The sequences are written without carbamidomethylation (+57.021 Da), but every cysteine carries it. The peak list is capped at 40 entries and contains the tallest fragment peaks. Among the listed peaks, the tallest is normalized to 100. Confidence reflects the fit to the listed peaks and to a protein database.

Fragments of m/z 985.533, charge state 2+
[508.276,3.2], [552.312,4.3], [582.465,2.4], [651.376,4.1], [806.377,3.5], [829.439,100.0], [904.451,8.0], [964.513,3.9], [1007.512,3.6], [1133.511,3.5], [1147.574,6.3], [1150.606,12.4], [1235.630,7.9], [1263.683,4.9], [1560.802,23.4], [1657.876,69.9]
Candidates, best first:
- ALQPPEALSVQNAVEYLK | 0.90
Formula: C89H144N22O28
Bonds covered: 7 of 17
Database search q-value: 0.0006
Neutral mass: 1969.051 Da
Order not fixed by the main ion series: A1-Q3, P5-A7, S9-V10, Q11-A13, E15-K18
Labelled peaks: 552.312 [y4+]; 651.376 [y5+]; 964.513 [y8+]; 1150.606 [y10+]; 1263.683 [y11+]; 1560.802 [y14+]; 1657.876 [y15+]; 829.439 [y15++]; 508.276 [internal-PPEAL]

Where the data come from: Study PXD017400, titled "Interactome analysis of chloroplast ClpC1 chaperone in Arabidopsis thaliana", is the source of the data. Sample from Arabidopsis thaliana. Sample conditions: material: rosette leaf, StrepTactin affinity eluate. The digestion used trypsin. Acquired on Q Exactive.